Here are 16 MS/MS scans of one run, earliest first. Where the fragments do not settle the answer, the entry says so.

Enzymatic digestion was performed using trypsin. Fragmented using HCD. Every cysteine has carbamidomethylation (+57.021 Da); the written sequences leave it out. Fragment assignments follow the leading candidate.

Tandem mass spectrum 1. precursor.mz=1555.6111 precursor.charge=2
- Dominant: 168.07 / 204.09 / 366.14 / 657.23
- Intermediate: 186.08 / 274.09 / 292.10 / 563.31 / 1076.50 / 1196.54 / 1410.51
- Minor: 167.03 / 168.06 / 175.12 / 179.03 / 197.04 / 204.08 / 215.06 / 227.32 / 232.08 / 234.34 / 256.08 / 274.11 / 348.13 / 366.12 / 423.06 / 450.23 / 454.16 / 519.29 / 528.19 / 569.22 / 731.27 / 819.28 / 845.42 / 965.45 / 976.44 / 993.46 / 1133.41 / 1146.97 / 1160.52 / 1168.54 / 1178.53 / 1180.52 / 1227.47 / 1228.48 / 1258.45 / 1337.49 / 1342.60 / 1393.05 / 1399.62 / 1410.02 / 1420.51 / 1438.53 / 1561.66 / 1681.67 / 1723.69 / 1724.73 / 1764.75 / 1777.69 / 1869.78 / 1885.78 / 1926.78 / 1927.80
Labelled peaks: oxonium HexNAc-2H2O (168.07), y1 (175.12), oxonium HexNAc-H2O (186.08), oxonium HexNAc (204.09), oxonium NeuAc-H2O (274.09), oxonium NeuAc (292.10), oxonium HexHexNAc (366.14), y4 (450.23), oxonium Hex2HexNAc (528.19), y5 (563.31), oxonium HexHexNAcNeuAc (657.23), Y0 (993.46), Y1 (1196.54), Y2 (1399.62), Y3 (1561.66), Y4 (1723.69), Y5 (1885.78)
First choice: NNSDISSTR with an N-glycan of about 2117 Da, composition not settled
Assignment confidence: 90%

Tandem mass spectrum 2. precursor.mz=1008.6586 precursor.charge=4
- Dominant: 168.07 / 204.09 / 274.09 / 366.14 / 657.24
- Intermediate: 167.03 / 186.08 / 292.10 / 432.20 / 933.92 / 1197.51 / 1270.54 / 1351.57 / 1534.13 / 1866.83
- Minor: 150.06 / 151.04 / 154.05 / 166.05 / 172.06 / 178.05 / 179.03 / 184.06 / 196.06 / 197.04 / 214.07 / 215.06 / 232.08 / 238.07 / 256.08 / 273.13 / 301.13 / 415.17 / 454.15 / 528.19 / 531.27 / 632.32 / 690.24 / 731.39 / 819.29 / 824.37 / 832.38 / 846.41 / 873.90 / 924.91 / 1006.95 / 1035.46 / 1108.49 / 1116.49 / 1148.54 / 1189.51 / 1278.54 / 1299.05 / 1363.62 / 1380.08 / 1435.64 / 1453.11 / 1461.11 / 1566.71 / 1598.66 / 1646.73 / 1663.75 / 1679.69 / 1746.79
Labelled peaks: oxonium HexNAc-2H2O (168.07), oxonium HexNAc-H2O (186.08), oxonium HexNAc (204.09), a2 (273.13), oxonium NeuAc-H2O (274.09), oxonium NeuAc (292.10), b2 (301.13), oxonium HexHexNAc (366.14), y3-NH3 (415.17), y3 (432.20), oxonium Hex2HexNAc (528.19), y4 (531.27), y5 (632.32), oxonium HexHexNAcNeuAc (657.24), y6 (731.39), Y0++ (832.38), y7 (846.41), Y1++ (933.92), Y1+Fuc++ (1006.95), Y2++ (1035.46), Y2+Fuc++ (1108.49), Y3++ (1116.49), y10 (1148.54), Y4++ (1197.51), Y5++ (1278.54), y12 (1363.62), Y0 (1663.75), Y1 (1866.83)
First choice: HYTNSSQDVTVPCR, glycosylated (about 2368 Da of glycan, composition uncertain)
Assignment confidence: 90%

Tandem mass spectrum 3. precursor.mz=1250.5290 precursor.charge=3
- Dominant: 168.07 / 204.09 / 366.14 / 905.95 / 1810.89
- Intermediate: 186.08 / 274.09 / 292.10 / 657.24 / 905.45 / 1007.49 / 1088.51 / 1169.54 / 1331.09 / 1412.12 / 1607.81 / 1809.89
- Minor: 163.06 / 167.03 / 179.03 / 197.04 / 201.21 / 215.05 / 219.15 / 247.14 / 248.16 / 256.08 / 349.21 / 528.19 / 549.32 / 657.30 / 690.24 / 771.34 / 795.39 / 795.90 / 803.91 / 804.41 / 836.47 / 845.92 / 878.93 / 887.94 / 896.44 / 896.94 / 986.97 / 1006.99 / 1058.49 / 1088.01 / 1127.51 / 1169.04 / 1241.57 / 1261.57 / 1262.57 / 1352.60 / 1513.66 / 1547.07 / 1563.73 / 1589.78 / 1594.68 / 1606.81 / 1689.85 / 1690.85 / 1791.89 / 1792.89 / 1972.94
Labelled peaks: oxonium HexNAc-2H2O (168.07), oxonium HexNAc-H2O (186.08), oxonium HexNAc (204.09), a2 (219.15), b2 (247.14), y2 (248.16), oxonium NeuAc-H2O (274.09), oxonium NeuAc (292.10), y3 (349.21), oxonium HexHexNAc (366.14), oxonium Hex2HexNAc (528.19), y5 (549.32), oxonium HexHexNAcNeuAc (657.24), b6 (657.30), b7 (771.34), Y0++ (803.91), y8 (836.47), Y1++ (905.45), Y1++ isotope (905.95), Y2++ (1006.99), Y2++ isotope (1007.49), b10 (1058.49), Y3++ (1088.01), Y3++ isotope (1088.51), b11-H2O (1127.51), Y4++ (1169.04), b12-NH3 (1241.57), Y0 (1606.81), Y0 isotope (1607.81), Y1 (1809.89)
First choice: FVEGSHNSTVSLTTK with an N-glycan of about 2142 Da, composition not settled, taking the precursor as the M+1 isotope peak
Assignment confidence: 90%

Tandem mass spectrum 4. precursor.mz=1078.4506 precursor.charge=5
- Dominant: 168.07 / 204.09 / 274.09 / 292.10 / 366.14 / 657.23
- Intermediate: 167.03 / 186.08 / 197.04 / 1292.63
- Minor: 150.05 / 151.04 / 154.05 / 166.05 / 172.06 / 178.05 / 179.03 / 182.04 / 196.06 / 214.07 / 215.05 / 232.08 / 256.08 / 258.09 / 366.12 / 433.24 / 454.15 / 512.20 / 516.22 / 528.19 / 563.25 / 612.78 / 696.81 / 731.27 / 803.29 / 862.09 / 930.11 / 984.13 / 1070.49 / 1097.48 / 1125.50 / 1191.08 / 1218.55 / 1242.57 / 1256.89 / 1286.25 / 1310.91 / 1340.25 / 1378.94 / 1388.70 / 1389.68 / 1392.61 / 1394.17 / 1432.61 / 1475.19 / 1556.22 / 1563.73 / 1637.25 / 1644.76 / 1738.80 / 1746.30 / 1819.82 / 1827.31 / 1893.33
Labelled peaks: -
First choice: no peptide assigned

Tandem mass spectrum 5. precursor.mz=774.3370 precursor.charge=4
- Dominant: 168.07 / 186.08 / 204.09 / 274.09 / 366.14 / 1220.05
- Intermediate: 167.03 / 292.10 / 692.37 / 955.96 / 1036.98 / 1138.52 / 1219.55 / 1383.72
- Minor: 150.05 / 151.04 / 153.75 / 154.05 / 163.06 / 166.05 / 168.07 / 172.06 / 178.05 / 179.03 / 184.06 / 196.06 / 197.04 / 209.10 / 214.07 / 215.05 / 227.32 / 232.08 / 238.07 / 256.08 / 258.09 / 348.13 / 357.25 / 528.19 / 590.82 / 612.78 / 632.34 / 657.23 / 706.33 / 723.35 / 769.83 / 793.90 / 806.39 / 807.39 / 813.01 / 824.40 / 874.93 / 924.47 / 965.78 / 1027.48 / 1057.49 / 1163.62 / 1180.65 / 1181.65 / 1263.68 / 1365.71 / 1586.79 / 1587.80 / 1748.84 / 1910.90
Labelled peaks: oxonium HexNAc-2H2O (168.07), oxonium HexNAc-H2O (186.08), oxonium HexNAc (204.09), b2 (209.10), oxonium NeuAc-H2O (274.09), oxonium NeuAc (292.10), y3 (357.25), oxonium HexHexNAc (366.14), oxonium Hex2HexNAc (528.19), Y0++ (590.82), oxonium HexHexNAcNeuAc (657.23), Y1++ (692.37), b6-NH3 (706.33), b6 (723.35), Y2++ (793.90), b7-H2O (806.39), b7-NH3 (807.39), b7 (824.40), Y3++ (874.93), Y4++ (955.96), Y5++ (1036.98), Y0 (1180.65), Y0 isotope (1181.65), Y1 (1383.72), Y2 (1586.79), Y2 isotope (1587.80), Y3 (1748.84), Y4 (1910.90)
First choice: HAN[+1913.6770]WTLTPLK
Assignment confidence: 90%
Elemental formula: C128H204N20O67; Explained intensity: 76%; Order not fixed by the main ion series: H1-A2, N3-L6, P8-K10

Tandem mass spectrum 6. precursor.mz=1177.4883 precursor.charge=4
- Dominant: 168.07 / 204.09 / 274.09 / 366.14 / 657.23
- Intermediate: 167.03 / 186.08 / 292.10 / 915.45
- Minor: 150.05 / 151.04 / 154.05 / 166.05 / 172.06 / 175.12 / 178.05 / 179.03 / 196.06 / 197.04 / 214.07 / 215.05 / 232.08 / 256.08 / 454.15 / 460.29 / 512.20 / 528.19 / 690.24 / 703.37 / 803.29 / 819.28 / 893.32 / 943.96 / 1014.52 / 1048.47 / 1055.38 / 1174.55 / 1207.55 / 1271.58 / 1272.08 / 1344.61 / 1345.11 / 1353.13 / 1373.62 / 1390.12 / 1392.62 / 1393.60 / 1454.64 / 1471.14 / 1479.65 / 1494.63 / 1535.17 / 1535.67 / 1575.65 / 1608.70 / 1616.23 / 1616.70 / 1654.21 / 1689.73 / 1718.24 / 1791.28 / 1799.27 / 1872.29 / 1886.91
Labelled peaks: oxonium HexNAc-2H2O (168.07), y1 (175.12), oxonium HexNAc-H2O (186.08), oxonium HexNAc (204.09), oxonium NeuAc-H2O (274.09), oxonium NeuAc (292.10), oxonium HexHexNAc (366.14), y4 (460.29), oxonium HexHexNAcFuc (512.20), oxonium Hex2HexNAc (528.19), oxonium HexHexNAcNeuAc (657.23), y6 (703.37), y8 (915.45), y9 (1014.52), y10 (1174.55), Y1++ (1271.58), Y1++ isotope (1272.08), Y1+Fuc++ (1344.61), Y1+Fuc++ isotope (1345.11), y12 (1392.62), y13 (1479.65), Y4++ (1535.17), Y4++ isotope (1535.67)
First choice: GLTFQQNASSMCVPDQDTAIR carrying about 2368 Da of N-glycan of unsettled composition
Assignment confidence: 90%

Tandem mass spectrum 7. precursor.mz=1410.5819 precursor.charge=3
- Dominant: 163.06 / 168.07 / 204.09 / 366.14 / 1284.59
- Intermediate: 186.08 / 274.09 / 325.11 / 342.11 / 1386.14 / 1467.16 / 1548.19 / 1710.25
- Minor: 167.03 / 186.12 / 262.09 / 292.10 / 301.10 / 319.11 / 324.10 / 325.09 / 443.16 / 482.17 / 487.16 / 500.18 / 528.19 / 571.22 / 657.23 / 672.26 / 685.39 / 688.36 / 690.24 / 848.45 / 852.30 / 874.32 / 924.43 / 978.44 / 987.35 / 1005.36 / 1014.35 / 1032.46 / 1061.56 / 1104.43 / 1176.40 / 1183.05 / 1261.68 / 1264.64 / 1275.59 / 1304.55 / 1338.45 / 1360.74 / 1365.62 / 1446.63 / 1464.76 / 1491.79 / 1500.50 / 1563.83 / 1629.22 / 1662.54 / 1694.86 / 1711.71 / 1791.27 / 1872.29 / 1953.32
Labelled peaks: oxonium HexNAc-2H2O (168.07), oxonium HexNAc-H2O (186.08), int(GK) (186.12), oxonium HexNAc (204.09), int(TC) (262.09), int(GTC-H2O) (301.10), int(GTC) (319.11), y2-H2O (324.10), y2 (342.11), oxonium HexHexNAc (366.14), y3 (443.16), y4-H2O (482.17), y4 (500.18), oxonium Hex2HexNAc (528.19), y5 (571.22), y6 (672.26), b7 (685.39), int(PTLYNV) (688.36), b8 (848.45), y8 (874.32), Y2+++ (924.43), Y3+++ (978.44), y9-H2O (987.35), y9 (1005.36), Y4+++ (1032.46), b10 (1061.56), y10 (1104.43), Y0++ (1183.05), b12 (1261.68), Y1++ (1284.59), y12 (1304.55), b13 (1360.74), Y2++ (1386.14), Y3++ (1467.16), b14 (1491.79), Y4++ (1548.19), Y5++ (1629.22)
First choice: STGKPTLYNVSLVMSDTAGTCY with an N-glycan of about 1865 Da, composition not settled
Assignment confidence: 90%

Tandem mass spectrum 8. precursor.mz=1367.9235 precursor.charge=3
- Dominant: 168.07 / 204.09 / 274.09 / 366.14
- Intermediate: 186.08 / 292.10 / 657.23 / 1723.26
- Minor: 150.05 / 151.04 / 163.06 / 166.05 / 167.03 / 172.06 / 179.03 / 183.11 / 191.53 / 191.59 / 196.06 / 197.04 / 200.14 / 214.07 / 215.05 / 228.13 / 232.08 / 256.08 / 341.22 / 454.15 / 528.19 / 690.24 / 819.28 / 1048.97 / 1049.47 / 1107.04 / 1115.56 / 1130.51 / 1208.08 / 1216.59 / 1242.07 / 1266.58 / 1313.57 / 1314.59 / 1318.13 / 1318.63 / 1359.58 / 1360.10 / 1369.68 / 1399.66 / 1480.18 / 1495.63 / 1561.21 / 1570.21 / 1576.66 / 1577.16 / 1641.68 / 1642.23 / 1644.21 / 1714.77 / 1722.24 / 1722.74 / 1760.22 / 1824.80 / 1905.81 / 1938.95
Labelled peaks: -
First choice: no peptide assigned

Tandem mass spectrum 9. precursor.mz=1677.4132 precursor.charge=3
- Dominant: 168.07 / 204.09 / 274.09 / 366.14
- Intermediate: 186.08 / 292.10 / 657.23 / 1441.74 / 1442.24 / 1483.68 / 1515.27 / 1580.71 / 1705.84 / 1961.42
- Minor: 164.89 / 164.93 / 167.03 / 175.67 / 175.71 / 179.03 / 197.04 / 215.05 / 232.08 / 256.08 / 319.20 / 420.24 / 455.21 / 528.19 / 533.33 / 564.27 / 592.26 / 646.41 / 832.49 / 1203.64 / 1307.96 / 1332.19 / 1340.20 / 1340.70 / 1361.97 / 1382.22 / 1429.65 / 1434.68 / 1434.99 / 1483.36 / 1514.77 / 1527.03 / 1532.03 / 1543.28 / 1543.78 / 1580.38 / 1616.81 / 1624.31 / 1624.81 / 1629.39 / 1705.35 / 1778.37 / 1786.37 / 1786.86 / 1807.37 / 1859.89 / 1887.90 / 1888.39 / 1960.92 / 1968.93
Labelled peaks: oxonium HexNAc-2H2O (168.07), oxonium HexNAc-H2O (186.08), oxonium HexNAc (204.09), oxonium NeuAc-H2O (274.09), oxonium NeuAc (292.10), y3 (319.20), oxonium HexHexNAc (366.14), y4 (420.24), b4 (455.21), oxonium Hex2HexNAc (528.19), y5 (533.33), a5 (564.27), b5 (592.26), y6 (646.41), oxonium HexHexNAcNeuAc (657.23), y7 (832.49), y10 (1203.64), Y0++ (1340.20), Y0++ isotope (1340.70), Y1++ (1441.74), Y1++ isotope (1442.24), Y1+Fuc++ (1514.77), Y1+Fuc++ isotope (1515.27), Y2++ (1543.28), Y2++ isotope (1543.78), Y3++ (1624.31), Y3++ isotope (1624.81), Y5++ (1786.37), Y5++ isotope (1786.86)
First choice: MVSHHN[+2350.8304]LTTGATLINEQWLLTTAK
Assignment confidence: 90%
Elemental formula: C208H337N39O101S; Explained intensity: 73%; Order not fixed by the main ion series: M1-H4, N6-I14, N15-Q17, T22-K24

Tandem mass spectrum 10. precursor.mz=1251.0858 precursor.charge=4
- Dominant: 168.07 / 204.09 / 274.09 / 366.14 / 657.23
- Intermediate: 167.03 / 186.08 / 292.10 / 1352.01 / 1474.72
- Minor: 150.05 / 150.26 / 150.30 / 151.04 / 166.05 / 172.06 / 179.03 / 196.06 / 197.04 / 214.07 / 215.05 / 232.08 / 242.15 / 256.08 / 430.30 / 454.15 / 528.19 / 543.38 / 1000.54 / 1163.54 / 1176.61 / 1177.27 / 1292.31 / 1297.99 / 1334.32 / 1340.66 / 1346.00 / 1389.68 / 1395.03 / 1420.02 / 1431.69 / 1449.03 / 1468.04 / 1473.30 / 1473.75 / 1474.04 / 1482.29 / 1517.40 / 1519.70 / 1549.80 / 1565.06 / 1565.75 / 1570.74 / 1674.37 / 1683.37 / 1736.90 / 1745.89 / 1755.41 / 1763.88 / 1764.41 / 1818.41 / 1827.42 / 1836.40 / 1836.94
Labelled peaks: -
First choice: no confident match

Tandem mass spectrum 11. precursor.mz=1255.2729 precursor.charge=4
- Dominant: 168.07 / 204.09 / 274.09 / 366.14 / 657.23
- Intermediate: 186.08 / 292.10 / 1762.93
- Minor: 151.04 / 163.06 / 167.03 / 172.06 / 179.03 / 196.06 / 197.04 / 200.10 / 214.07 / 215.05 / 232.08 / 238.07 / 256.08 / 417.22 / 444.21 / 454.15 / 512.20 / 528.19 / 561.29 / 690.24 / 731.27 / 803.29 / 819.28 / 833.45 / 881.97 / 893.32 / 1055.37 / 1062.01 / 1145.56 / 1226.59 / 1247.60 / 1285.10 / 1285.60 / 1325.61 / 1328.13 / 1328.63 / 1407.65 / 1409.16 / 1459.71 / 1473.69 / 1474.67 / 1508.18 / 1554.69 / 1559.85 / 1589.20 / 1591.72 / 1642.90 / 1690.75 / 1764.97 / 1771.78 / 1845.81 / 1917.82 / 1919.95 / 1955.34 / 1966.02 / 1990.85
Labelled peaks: -
First choice: unknown

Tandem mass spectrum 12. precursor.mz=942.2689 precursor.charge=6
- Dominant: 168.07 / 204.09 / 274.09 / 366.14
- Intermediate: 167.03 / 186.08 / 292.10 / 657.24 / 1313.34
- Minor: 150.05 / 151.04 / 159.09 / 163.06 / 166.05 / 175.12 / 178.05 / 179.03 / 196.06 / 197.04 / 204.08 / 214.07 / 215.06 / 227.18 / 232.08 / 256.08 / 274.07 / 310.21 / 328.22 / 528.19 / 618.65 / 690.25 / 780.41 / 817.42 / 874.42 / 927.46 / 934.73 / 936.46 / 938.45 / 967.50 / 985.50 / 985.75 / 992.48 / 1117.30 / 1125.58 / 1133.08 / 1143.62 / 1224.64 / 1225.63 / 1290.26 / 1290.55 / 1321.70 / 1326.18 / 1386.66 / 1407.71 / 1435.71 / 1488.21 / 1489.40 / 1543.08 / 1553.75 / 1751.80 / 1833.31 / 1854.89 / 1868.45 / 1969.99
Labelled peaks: oxonium HexNAc-2H2O (168.07), y1 (175.12), oxonium HexNAc-H2O (186.08), oxonium HexNAc (204.09), b2 (227.18), oxonium NeuAc-H2O (274.09), oxonium NeuAc (292.10), b3-H2O (310.21), b3 (328.22), oxonium HexHexNAc (366.14), oxonium Hex2HexNAc (528.19), oxonium HexHexNAcNeuAc (657.24), y22+++ (817.42), y17++ (967.50), y10 (1125.58), y11 (1224.64), y22++ (1225.63), Y1+++ (1313.34), y12 (1321.70), Y5+++ (1543.08)
First choice: IITILEEEMN[+1913.6770]VSVCGLYTYGKPVPGHVTVSICR
Assignment confidence: 90%
Elemental formula: C238H387N47O103S3; Explained intensity: 73%; Order not fixed by the main ion series: I4-V11, S12-L16, Y17-K21, P24-C32

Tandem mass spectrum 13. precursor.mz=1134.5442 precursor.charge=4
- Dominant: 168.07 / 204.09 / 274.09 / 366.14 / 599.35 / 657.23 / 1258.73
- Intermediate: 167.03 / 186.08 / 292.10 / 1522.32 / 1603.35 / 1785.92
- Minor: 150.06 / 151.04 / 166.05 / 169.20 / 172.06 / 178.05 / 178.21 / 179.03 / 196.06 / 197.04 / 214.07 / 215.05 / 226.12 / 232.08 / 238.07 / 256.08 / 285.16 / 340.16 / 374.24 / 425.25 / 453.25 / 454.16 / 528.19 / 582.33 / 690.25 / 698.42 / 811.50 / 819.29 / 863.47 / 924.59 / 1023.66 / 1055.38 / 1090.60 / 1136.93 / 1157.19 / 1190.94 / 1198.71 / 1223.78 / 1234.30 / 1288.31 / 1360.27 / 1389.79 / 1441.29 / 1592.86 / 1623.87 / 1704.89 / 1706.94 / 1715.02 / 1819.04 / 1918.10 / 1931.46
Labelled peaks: oxonium HexNAc-2H2O (168.07), oxonium HexNAc-H2O (186.08), oxonium HexNAc (204.09), int(PQ) (226.12), oxonium NeuAc-H2O (274.09), b3 (285.16), oxonium NeuAc (292.10), int(PQN) (340.16), oxonium HexHexNAc (366.14), y3 (374.24), int(PQNL) (453.25), oxonium Hex2HexNAc (528.19), y5-NH3 (582.33), y5 (599.35), oxonium HexHexNAcNeuAc (657.23), y6 (698.42), y7 (811.50), b8 (863.47), y8 (924.59), y9 (1023.66), b10 (1090.60), Y0++ (1157.19), y11 (1223.78), Y1++ (1258.73), Y2++ (1360.27), b13 (1389.79), Y3++ (1441.29), Y4++ (1522.32), Y5++ (1603.35), b16 (1715.02)
First choice: VGQLQLSHNLSLVILVPQNLK plus an N-glycan near 2222 Da; its composition is open
Assignment confidence: 90%

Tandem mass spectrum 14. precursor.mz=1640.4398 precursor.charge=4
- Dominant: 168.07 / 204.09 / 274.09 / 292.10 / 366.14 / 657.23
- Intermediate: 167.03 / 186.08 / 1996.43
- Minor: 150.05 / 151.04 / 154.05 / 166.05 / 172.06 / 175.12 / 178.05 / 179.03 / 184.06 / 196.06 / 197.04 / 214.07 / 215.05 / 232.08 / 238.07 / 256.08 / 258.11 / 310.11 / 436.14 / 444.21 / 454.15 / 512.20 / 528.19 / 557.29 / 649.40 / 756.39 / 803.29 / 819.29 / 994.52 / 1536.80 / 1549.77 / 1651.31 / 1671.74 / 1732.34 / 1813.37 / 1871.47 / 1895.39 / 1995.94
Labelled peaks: oxonium HexNAc-2H2O (168.07), y1 (175.12), oxonium HexNAc-H2O (186.08), oxonium HexNAc (204.09), int(QE) (258.11), oxonium NeuAc-H2O (274.09), oxonium NeuAc (292.10), oxonium HexHexNAc (366.14), b4 (444.21), oxonium HexHexNAcFuc (512.20), oxonium Hex2HexNAc (528.19), b5 (557.29), y5 (649.40), oxonium HexHexNAcNeuAc (657.23), b7 (756.39), y8 (994.52), Y1++ (1549.77), Y2++ (1651.31), Y3++ (1732.34), Y4++ (1813.37)
First choice: SVQEIQATFFYFTPN[+3663.2856]KTEDTIFLR
Assignment confidence: 90%
Elemental formula: C275H425N41O141; Explained intensity: 83%; Order not fixed by the main ion series: S1-E4, Q6-A7, T8-K16, T17-D19, T20-L23

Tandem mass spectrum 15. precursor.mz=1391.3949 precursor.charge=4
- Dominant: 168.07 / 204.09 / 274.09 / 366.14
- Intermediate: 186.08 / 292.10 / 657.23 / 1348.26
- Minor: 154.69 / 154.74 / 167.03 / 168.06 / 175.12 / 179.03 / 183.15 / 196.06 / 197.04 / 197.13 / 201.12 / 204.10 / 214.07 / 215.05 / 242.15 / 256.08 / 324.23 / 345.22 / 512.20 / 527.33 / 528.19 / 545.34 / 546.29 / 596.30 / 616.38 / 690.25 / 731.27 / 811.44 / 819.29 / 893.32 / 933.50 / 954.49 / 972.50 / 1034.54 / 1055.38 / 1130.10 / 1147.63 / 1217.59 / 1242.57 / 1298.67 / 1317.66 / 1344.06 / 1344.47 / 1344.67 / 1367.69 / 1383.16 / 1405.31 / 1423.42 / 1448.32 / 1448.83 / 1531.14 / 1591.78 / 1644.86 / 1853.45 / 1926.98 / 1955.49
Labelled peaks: -
First choice: not identified

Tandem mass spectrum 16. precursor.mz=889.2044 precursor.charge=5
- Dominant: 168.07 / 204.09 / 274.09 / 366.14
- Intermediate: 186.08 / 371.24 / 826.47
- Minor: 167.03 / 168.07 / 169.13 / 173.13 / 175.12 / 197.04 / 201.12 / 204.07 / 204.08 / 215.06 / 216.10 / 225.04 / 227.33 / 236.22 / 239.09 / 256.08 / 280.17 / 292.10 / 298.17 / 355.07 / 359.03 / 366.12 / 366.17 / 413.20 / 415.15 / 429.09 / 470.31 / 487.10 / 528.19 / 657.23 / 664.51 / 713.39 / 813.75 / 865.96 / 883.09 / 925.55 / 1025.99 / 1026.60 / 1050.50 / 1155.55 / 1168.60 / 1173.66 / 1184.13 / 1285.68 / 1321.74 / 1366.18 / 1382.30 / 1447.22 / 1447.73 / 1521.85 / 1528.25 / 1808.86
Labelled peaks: oxonium HexNAc-2H2O (168.07), int(LS-CO) (173.13), y1 (175.12), oxonium HexNAc-H2O (186.08), int(LS) (201.12), oxonium HexNAc (204.09), oxonium NeuAc-H2O (274.09), oxonium NeuAc (292.10), oxonium HexHexNAc (366.14), y3 (371.24), y4 (470.31), oxonium Hex2HexNAc (528.19), oxonium HexHexNAcNeuAc (657.23), y6 (713.39), y7 (826.47), y8 (925.55), y9 (1026.60), y10 (1173.66), Y3++ (1366.18), Y4++ (1447.22), Y4++ isotope (1447.73), Y5++ (1528.25)
First choice: VSN[+2278.8092]QTLSLFFTVLQDVPVR
Assignment confidence: 90%
Elemental formula: C186H301N31O92; Explained intensity: 73%; Order not fixed by the main ion series: V1-F9, Q14-D15, P17-V18